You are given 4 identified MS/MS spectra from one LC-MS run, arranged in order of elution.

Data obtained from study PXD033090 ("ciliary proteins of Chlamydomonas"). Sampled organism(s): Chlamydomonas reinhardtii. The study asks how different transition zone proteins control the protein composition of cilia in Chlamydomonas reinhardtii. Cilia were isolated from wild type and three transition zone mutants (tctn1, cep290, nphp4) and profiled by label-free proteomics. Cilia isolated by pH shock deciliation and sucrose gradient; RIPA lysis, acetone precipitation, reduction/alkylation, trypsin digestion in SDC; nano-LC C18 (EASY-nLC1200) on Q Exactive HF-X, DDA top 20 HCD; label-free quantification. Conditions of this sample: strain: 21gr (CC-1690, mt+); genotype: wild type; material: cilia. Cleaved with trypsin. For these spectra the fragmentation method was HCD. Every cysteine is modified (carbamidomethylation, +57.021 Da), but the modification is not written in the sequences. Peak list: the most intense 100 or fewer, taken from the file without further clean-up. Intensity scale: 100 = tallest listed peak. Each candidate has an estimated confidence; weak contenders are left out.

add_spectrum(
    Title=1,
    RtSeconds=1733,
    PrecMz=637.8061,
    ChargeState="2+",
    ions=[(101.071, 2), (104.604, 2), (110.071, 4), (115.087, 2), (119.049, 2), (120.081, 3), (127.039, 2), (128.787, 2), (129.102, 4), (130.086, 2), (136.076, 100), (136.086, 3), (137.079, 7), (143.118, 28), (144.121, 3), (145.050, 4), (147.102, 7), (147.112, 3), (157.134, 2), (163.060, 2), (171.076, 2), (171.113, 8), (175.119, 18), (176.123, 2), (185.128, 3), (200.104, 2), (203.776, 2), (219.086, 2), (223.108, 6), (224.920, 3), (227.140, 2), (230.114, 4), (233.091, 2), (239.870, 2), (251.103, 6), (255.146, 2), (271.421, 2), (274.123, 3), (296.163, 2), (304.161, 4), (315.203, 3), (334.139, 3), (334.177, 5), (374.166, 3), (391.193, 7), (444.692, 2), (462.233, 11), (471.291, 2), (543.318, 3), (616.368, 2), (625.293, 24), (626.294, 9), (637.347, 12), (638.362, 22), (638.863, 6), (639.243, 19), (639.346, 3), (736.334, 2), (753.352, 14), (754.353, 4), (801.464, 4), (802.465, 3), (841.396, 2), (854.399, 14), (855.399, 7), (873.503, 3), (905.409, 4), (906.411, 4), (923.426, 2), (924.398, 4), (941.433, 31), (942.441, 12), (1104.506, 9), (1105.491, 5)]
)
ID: GLYSTQYASER
Probability correct: 99%
Not ruled out: none
Precursor error: +3.0 ppm | Share of listed intensity explained: 67% | Protein's organism: Chlamydomonas reinhardtii
Ions assigned:
- 101.071: Q immonium
- 136.076: Y immonium
- 137.079: Y immonium 13C
- 143.118: a2
- 144.121: a2 13C
- 171.113: b2
- 175.119: y1
- 176.123: y1 13C
- 223.108: internal YS-CO
- 230.114: internal TQ
- 233.091: internal YS-H2O
- 251.103: internal YS
- 304.161: y2
- 334.177: b3
- 374.166: y3-NH3
- 391.193: y3
- 462.233: y4
- 625.293: y5
- 626.294: y5 13C
- 736.334: y6-NH3
- 753.352: y6
- 754.353: y6 13C
- 854.399: y7
- 855.399: y7 13C
- 923.426: y8-H2O
- 924.398: y8-NH3
- 941.433: y8
- 942.441: y8 13C
- 1104.506: y9

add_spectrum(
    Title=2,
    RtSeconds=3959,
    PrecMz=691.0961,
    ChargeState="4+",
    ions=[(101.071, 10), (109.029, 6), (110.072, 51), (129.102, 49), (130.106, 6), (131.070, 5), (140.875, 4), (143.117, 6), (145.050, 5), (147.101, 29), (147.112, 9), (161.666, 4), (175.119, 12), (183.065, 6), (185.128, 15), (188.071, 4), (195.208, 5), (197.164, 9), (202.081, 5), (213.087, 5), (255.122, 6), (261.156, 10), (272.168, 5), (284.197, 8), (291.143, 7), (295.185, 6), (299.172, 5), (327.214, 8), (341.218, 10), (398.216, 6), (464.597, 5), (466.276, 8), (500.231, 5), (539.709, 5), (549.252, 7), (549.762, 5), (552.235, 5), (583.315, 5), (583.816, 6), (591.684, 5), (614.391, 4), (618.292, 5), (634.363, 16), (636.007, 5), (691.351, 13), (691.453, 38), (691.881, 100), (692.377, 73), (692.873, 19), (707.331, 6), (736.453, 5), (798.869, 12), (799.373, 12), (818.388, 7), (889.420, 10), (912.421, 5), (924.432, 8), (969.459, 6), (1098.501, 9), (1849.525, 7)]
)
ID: KLATSLHEGLDPSTVDAHAEAYGHNK
Probability correct: 90%
Not ruled out: none
Precursor error: +3.1 ppm | Share of listed intensity explained: 28% | Protein's organism: Chlamydomonas reinhardtii
Ions assigned:
- 110.072: H immonium
- 129.102: y1-H2O
- 130.106: y1-H2O 13C
- 147.112: y1
- 261.156: y2
- 398.216: y3
- 549.252: y10^2
- 583.315: b11^2
- 583.816: b11^2 13C
- 614.391: b6
- 618.292: y5
- 798.869: y15^2
- 799.373: y15^2 13C
- 818.388: y7
- 889.420: y8

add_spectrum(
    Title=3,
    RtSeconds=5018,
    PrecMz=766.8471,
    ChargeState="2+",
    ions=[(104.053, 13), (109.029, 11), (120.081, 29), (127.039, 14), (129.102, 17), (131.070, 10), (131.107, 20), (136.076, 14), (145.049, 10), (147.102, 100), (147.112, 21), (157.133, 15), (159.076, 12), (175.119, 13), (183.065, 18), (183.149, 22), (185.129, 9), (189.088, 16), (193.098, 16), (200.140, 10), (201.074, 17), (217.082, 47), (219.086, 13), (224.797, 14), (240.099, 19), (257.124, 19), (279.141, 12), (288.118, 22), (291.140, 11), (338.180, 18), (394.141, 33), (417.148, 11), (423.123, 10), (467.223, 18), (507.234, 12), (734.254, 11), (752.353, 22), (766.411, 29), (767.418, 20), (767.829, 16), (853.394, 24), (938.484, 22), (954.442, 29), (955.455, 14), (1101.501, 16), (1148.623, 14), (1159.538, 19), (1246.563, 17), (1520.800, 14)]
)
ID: TDASGFTTGLDEYR
Probability correct: 99%
Not ruled out: none
Precursor error: +0.4 ppm | Share of listed intensity explained: 29% | Protein's organism: Chlamydomonas reinhardtii
Ions assigned:
- 120.081: F immonium
- 136.076: Y immonium
- 175.119: y1
- 189.088: a2
- 217.082: b2
- 288.118: b3
- 338.180: y2
- 467.223: y3
- 752.353: y6
- 853.394: y7
- 954.442: y8
- 1101.501: y9

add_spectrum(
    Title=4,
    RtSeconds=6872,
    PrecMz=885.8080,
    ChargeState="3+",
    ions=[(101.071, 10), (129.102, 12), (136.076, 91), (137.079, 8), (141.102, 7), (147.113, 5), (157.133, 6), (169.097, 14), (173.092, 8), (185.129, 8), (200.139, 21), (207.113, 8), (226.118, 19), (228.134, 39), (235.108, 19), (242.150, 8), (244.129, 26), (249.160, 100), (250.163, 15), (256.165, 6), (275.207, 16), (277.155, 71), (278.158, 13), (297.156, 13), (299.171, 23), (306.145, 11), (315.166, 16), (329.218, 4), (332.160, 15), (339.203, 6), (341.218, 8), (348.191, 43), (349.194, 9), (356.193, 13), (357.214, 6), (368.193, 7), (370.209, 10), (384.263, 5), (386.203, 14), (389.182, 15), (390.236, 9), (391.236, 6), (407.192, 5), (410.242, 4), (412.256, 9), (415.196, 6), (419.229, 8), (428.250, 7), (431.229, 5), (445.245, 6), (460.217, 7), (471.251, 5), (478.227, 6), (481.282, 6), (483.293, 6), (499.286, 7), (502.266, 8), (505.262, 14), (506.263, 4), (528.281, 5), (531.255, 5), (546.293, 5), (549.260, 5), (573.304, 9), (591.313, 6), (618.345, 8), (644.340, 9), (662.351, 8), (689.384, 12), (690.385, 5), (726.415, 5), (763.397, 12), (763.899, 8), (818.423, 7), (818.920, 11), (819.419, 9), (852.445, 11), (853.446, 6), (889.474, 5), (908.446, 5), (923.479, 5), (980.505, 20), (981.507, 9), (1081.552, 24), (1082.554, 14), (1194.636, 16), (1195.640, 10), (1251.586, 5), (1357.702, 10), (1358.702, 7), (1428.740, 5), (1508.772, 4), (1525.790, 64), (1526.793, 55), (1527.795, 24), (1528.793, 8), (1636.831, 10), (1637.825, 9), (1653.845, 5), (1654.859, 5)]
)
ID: IYAATAAINIQPAYLTGAYAIDDKK
Probability correct: 99%
Not ruled out: none
Precursor error: +2.5 ppm | Share of listed intensity explained: 91%
Ions assigned:
- 101.071: Q immonium
- 129.102: y1-H2O
- 136.076: Y immonium
- 137.079: Y immonium 13C
- 141.102: internal PA-CO
- 147.113: y1
- 157.133: internal AI-CO
- 169.097: internal PA
- 173.092: internal AT
- 185.129: internal AI
- 200.139: internal IN-CO
- 207.113: internal YA-CO
- 226.118: internal QP
- 228.134: internal IN
- 235.108: internal YA
- 242.150: internal IQ
- 244.129: y4-H2O^2
- 249.160: a2
- 250.163: a2 13C
- 256.165: internal AAI
- 275.207: y2
- 277.155: b2
- 278.158: b2 13C
- 297.156: internal QPA
- 299.171: internal AIN
- 306.145: internal YAA
- 315.166: internal AATA
- 332.160: internal PAY
- 339.203: internal IQP
- 341.218: internal INI
- 348.191: b3
- 349.194: b3 13C
- 356.193: internal NIQ
- 357.214: internal TAAI
- 370.209: internal AAIN
- 390.236: y3
- 391.236: a4
- 407.192: internal YAAT
- 410.242: internal IQPA
- 412.256: internal AINI
- 419.229: b4
- 445.245: internal PAYL
- 460.217: internal QPAY
- 502.266: b5-H2O
- 505.262: y4
- 506.263: y4 13C
- 546.293: internal PAYLT
- 573.304: b6-H2O
- 591.313: b6
- 618.345: y5
- 644.340: b7-H2O
- 662.351: b7
- 689.384: y6
- 690.385: y6 13C
- 763.397: y14^2
- 763.899: y14^2 13C
- 818.423: y15-H2O^2
- 818.920: y15-NH3^2
- 819.419: y15-NH3^2 13C
- 852.445: y7
- 853.446: y7 13C
- 889.474: b9
- 923.479: y8
- 980.505: y9
- 981.507: y9 13C
- 1081.552: y10
- 1082.554: y10 13C
- 1194.636: y11
- 1195.640: y11 13C
- 1357.702: y12
- 1358.702: y12 13C
- 1428.740: y13
- 1508.772: y14-NH3
- 1525.790: y14
- 1526.793: y14 13C
- 1527.795: y14 13C2
- 1528.793: y14 13C3
- 1636.831: y15-NH3
- 1637.825: y15-NH3 13C
- 1653.845: y15
- 1654.859: y15 13C